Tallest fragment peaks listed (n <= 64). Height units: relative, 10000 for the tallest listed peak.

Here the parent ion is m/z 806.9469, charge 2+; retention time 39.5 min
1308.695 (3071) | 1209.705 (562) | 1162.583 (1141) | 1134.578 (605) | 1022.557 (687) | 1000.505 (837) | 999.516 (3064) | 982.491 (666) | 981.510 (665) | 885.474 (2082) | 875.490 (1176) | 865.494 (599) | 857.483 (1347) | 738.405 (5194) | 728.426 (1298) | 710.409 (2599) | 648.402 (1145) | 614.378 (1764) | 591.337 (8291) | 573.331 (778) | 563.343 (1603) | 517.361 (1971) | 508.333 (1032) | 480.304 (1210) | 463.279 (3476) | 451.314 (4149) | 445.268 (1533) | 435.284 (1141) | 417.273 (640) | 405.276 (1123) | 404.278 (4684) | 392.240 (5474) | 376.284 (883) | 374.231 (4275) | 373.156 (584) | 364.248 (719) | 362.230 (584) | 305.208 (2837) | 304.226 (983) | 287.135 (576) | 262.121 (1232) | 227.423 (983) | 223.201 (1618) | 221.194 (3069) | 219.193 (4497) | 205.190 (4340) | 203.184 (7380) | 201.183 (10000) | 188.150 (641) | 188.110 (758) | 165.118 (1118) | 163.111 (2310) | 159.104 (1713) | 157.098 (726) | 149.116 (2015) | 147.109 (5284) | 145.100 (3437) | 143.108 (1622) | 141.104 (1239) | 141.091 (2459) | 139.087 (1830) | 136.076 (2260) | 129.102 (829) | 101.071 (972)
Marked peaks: 451.314 [y1 +K(+304.21)], 614.378 [y2 +Y], 728.426 [y3 +N], 875.490 [y4 +F], 1022.557 [y5 +F], 392.240 [b1 +(+304.21)-S], 463.279 [b2 +A], 591.337 [b3 +Q], 738.405 [b4 +F], 885.474 [b5 +F], 999.516 [b6 +N], 1162.583 [b7 +Y], 710.409 [y3-H2O], 857.483 [y4-H2O], 445.268 [b2-H2O], 573.331 [b3-H2O], 981.510 [b6-H2O], 982.491 [b6-NH3], 364.248 [a1], 435.284 [a2], 563.343 [a3], 1134.578 [a7], 101.071 [Q immonium], 136.076 [Y immonium]
Assignment: (+304.21)-SAQFFNYK(+304.21) (99%)
Precursor mass error: -4.8 ppm
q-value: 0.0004
Organism: Capra hircus
Precursor neutral mass: 1611.879 Da
Residues whose order the peaks leave open: none

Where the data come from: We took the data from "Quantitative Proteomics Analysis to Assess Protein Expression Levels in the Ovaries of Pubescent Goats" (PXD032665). Biological source: Capra hircus. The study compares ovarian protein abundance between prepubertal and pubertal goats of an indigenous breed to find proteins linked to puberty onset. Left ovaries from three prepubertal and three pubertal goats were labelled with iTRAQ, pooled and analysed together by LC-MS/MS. Conditions of this sample: strain: Anhui white goat; material: ovary; itraq mix: prepubertal and pubertal ovaries. Enzymatic digestion was performed using trypsin. The instrument used was Q Exactive HF.